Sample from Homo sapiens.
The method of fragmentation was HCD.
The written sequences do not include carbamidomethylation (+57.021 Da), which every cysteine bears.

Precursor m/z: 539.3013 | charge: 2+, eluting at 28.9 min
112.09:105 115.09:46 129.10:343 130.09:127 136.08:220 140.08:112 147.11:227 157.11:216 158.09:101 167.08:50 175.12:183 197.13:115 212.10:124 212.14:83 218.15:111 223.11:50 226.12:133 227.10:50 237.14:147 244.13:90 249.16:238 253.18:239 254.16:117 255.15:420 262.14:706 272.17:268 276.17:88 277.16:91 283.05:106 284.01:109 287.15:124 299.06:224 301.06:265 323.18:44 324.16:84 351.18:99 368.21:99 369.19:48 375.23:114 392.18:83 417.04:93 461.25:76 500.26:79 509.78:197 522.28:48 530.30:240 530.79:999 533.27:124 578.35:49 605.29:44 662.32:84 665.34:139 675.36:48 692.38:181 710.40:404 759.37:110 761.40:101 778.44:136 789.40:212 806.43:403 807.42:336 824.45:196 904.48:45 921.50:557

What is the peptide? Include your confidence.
{"RPNNLPNPR": 0.98}

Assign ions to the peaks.
530.79 (precursor-17^2+), 921.50 (y8), 255.15 (y2-17), 710.40 (y6), 806.43 (b7), 807.42 (y7-17), 272.17 (y2), 530.30 (precursor-18^2+), 157.11 (y1-18), 789.40 (b7-17), 824.45 (y7), 175.12 (y1), 692.38 (b6), 237.14 (b2-17), 778.44 (a7), 212.10 (internal PN), 254.16 (b2), 112.09 (imm. R-17), 158.09 (y1-17), 368.21 (b3), 351.18 (b3-17), 461.25 (y8^2+), 675.36 (b6-17), 369.19 (y3-17), 904.48 (y8-17)